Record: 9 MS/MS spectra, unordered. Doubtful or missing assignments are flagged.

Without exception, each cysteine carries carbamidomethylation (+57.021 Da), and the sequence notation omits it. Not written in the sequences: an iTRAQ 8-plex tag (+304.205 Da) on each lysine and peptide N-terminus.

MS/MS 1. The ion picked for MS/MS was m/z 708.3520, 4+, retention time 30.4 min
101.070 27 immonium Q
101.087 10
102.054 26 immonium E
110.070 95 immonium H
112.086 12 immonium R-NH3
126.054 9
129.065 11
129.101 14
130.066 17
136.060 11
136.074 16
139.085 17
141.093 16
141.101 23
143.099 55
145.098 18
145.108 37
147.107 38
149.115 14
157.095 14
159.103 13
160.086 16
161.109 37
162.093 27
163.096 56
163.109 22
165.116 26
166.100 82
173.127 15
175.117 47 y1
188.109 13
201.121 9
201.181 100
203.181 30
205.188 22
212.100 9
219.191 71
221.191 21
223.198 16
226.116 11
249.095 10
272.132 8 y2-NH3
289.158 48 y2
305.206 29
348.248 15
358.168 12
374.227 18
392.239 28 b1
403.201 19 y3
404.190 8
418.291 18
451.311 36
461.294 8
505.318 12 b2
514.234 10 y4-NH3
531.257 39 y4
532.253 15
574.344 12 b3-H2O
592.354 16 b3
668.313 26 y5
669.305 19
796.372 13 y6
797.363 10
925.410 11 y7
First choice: SISLKEEDT(ph)DVEQHQNNR (0.85); or SIS(ph)LKEEDTDVEQHQNNR (0.10)
The doubt is over which residue is modified.
PTMs: phosphorylation on T9; Error: +1.2 ppm; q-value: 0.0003; Protein match: LD30155p (lost, Q9VN21); Measured neutral mass: 2829.379 Da

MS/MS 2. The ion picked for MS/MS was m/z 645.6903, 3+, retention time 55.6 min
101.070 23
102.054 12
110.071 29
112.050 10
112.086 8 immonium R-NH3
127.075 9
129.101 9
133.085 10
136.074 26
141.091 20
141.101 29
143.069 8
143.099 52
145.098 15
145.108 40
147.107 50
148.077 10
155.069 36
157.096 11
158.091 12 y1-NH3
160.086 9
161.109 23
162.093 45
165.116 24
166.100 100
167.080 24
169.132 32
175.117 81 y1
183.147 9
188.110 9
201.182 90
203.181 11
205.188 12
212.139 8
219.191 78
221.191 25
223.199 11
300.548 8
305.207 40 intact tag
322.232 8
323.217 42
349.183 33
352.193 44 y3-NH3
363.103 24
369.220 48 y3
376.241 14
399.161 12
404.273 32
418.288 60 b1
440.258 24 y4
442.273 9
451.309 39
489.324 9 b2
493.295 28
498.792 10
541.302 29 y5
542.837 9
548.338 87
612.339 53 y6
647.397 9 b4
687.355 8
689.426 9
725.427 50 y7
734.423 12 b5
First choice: IATGSLS(ph)PVLATAPPR (0.95)
PTMs: phosphorylation on S7; Error: -2.8 ppm; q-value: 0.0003; Protein match: Kinesin-like protein Klp59C (Klp59C, Q9W1U4); Measured neutral mass: 1934.049 Da

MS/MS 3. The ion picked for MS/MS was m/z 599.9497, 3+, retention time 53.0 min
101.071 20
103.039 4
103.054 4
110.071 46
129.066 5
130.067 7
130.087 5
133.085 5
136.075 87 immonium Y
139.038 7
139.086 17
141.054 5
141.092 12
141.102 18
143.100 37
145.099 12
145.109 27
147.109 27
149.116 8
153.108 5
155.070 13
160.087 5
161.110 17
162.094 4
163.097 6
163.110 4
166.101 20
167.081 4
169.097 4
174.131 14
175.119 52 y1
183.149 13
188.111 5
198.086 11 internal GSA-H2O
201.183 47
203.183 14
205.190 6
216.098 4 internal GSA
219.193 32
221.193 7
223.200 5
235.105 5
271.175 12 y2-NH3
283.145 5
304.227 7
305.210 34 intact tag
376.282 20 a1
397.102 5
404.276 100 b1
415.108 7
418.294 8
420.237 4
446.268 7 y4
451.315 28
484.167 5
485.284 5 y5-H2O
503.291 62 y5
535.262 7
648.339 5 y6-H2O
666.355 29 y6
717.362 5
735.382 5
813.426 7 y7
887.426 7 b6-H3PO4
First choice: VPSS(ph)DDFYGSALR (0.50); or VPS(ph)SDDFYGSALR (0.45)
The doubt is over which residue is modified.
Protein match: Uroporphyrinogen-III synthase (Uros2, Q9VF38); Measured neutral mass: 1796.827 Da

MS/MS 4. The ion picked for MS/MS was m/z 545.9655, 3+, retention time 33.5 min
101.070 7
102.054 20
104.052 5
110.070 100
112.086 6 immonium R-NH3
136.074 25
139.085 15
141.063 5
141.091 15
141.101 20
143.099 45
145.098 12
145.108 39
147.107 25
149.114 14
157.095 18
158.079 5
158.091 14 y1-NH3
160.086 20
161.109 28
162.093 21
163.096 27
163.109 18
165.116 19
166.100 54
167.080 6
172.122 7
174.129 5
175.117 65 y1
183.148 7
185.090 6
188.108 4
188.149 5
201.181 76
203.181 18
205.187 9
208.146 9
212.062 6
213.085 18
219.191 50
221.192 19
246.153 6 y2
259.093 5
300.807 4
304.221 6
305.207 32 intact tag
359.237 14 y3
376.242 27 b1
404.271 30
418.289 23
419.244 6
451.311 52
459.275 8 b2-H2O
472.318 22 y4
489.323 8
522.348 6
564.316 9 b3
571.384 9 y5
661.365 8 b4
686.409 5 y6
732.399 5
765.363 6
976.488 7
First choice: ATSPDSSDVIIAR (0.90)
PTMs: only the fixed ones; Error: -2.2 ppm; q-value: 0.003; Protein match: Cuticular protein 49Ae (Cpr49Ae, Q95RB2); Measured neutral mass: 1634.875 Da

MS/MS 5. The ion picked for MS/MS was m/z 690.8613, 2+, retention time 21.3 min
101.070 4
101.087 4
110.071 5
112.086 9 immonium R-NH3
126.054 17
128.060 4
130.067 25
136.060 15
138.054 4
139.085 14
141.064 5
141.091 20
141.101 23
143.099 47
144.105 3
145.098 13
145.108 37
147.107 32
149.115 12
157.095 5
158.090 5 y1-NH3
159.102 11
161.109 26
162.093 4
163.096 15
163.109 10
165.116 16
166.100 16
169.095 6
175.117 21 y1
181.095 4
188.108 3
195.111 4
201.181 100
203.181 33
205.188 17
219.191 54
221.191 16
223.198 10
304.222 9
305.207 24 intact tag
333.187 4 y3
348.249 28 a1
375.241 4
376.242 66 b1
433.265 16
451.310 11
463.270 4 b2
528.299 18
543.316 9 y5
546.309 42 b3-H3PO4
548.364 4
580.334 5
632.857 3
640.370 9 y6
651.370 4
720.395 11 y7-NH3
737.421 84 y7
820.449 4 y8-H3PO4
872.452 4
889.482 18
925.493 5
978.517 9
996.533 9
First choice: AST(ph)PPPITGR (0.99)
PTMs: phosphorylation on T3; Error: -2.6 ppm; Measured neutral mass: 1379.708 Da

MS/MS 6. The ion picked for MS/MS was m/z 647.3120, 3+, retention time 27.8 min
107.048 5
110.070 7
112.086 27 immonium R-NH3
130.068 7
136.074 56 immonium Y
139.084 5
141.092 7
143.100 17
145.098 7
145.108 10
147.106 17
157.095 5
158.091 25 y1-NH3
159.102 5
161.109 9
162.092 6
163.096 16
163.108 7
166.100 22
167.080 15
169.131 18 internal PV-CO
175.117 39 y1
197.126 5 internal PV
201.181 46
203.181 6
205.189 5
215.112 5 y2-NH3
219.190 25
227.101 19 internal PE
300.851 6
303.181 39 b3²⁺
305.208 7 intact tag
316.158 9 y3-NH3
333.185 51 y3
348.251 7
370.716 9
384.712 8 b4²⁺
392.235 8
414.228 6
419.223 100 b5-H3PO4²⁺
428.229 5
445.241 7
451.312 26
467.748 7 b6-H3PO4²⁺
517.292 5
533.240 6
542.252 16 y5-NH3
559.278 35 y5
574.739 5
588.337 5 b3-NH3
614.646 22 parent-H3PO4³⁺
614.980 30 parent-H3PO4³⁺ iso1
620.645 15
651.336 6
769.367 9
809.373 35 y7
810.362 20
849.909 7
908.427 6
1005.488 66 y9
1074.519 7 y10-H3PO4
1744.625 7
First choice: SGRYS(ph)PVYSPETGR (0.99)
PTMs: phosphorylation on S5; Error: -0.1 ppm; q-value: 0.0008; Protein match: Protein windpipe (wdp, Q9W266); Measured neutral mass: 1938.914 Da

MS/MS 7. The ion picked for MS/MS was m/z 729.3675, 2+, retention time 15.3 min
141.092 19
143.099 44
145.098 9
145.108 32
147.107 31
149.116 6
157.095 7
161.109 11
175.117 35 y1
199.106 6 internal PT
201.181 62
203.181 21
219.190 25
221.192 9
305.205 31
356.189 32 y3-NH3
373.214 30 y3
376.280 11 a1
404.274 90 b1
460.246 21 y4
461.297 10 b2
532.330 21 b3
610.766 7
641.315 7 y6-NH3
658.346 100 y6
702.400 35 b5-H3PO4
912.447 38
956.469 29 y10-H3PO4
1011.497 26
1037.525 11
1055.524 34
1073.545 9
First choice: VGATS(ph)PTSPTR (0.90); or VGAT(ph)SPTSPTR (0.10)
The doubt is over which residue is modified.
PTMs: phosphorylation on S5; Error: -1.7 ppm; Protein match: Lamin-C (LamC, Q03427); Measured neutral mass: 1456.720 Da

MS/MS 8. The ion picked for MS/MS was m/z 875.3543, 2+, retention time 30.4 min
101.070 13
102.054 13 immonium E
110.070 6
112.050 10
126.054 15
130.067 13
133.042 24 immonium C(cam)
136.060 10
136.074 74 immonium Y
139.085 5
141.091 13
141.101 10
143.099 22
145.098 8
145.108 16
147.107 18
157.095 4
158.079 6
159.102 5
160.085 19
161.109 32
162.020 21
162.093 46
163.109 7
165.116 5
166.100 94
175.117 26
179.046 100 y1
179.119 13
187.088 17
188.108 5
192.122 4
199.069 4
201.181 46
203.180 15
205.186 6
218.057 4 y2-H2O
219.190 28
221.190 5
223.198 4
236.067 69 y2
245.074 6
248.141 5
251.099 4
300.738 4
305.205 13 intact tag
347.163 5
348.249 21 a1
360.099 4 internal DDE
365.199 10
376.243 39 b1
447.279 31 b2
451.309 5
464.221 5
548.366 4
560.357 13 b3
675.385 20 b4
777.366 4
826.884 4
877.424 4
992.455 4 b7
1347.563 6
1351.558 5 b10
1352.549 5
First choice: AAIDSDDDEDYGC (0.99)
PTMs: only the fixed ones; Error: -2.8 ppm; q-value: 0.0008; Protein match: GEO07442p1 (PDCD-5, Q9VUZ8); Measured neutral mass: 1748.694 Da

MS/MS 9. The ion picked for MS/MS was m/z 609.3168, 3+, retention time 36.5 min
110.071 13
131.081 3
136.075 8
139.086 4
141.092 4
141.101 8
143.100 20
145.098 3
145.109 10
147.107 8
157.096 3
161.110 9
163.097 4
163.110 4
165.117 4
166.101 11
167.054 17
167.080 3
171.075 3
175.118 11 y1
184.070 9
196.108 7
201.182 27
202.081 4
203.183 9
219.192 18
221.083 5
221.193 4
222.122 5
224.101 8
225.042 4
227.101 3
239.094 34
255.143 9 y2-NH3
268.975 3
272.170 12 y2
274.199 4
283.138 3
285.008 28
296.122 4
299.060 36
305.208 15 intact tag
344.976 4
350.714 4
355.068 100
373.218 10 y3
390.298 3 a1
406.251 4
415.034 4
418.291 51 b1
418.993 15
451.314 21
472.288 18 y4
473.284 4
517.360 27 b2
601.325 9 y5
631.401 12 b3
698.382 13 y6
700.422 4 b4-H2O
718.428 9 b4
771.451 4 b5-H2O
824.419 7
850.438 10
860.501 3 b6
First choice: LVNSAATS(ph)PEVTPR (0.80); or LVNSAAT(ph)SPEVTPR (0.15)
The doubt is over which residue is modified.
Measured neutral mass: 1824.929 Da

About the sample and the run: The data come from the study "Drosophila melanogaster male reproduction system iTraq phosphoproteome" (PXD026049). The sample was obtained from Drosophila melanogaster. The study asks how Wolbachia (wMel) infection changes the phosphoproteome of the male reproductive system of Drosophila melanogaster, in relation to spermatogenesis. Male reproductive systems from Wolbachia-infected flies and uninfected (Wolbachia-free) flies were compared in three biological replicates each using iTRAQ labelling and phosphopeptide enrichment. The sample: material: male reproductive system (testis, accessory gland, ejaculatory duct, ejaculatory bulb); extract: TiO2 phosphopeptide enrichment; mixed conditions: Wolbachia wMel-infected and uninfected males, 3 replicates each. Enzyme used for proteolysis: trypsin. Data were collected with HCD fragmentation on Q Exactive HF.